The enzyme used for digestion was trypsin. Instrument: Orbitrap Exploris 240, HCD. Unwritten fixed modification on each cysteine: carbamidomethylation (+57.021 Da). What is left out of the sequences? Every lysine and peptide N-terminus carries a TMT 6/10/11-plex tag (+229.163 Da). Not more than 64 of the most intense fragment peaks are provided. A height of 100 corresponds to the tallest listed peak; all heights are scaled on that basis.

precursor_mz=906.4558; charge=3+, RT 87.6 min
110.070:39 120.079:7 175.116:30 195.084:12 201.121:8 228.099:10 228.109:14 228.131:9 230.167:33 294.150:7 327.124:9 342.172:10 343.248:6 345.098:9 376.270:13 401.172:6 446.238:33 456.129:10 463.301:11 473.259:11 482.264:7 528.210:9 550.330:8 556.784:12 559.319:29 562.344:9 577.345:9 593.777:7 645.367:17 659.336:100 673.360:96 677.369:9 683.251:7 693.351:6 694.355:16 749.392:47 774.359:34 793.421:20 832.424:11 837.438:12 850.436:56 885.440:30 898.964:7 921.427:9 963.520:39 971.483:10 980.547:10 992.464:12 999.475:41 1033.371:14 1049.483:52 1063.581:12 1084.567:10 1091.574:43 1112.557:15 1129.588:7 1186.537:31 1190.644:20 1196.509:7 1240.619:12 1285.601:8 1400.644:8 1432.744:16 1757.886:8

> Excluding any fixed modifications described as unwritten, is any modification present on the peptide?
Yes, it has deamidation on N17.

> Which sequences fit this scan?
LSFGDTLQVQNVHGAFN(deam)ALGGADR (99%)

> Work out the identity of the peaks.
175.116 [y1], 659.336 [y7], 774.359 [y8], 921.427 [y9], 992.464 [y10], 1049.483 [y11], 1186.537 [y12], 593.777 [y12 2+], 1285.601 [y13], 343.248 [b1], 577.345 [b3], 749.392 [b5], 850.436 [b6], 963.520 [b7], 1091.574 [b8], 1190.644 [b9], 1432.744 [b11], 898.964 [b15 2+], 401.172 [y4-NH3], 832.424 [b6-H2O], 1063.581 [a8], 195.084 [HG internal], 228.131 [QV internal], 294.150 [VHG internal], 342.172 [VQN internal], 110.070 [H immonium], 120.079 [F immonium], 230.167 [cleaved tag]

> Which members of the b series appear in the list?
b1, b3, b5, b6, b7, b8, b9, b11 and b15.